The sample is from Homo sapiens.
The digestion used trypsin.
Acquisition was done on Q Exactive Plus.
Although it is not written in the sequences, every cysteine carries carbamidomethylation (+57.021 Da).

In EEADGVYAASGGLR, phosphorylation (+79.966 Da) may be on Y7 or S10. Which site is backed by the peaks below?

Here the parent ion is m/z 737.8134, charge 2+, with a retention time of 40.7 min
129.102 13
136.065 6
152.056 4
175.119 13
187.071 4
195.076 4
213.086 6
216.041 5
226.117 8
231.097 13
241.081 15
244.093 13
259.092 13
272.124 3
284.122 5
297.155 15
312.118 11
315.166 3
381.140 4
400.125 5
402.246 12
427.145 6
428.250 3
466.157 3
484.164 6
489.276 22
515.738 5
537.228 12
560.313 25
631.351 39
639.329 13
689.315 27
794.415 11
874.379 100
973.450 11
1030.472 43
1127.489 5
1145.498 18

So it is Y7: EEADGVY(+79.97)AASGGLR. There is a fit between y(5) at 489.276, y(6) at 560.313 and y(7) at 631.351 and Y7, and none between y(5) at 489.276, y(6) at 560.313 and y(7) at 631.351 and S10.

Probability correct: 0.99
What each peak is:
175.119 → y(1)
402.246 → y(4)
489.276 → y(5)
560.313 → y(6)
631.351 → y(7)
874.379 → y(8)
973.450 → y(9)
1030.472 → y(10)
515.738 → y(10) 2+
1145.498 → y(11)
259.092 → b(2)
1127.489 → y(11)-H2O
241.081 → b(2)-H2O
312.118 → b(3)-H2O
427.145 → b(4)-H2O
484.164 → b(5)-H2O
231.097 → a(2)
187.071 → internal-AD
244.093 → internal-ADG
272.124 → internal-DGV
315.166 → internal-SGGL
400.125 → internal-GVY(+79.97)
216.041 → immonium Y(ph)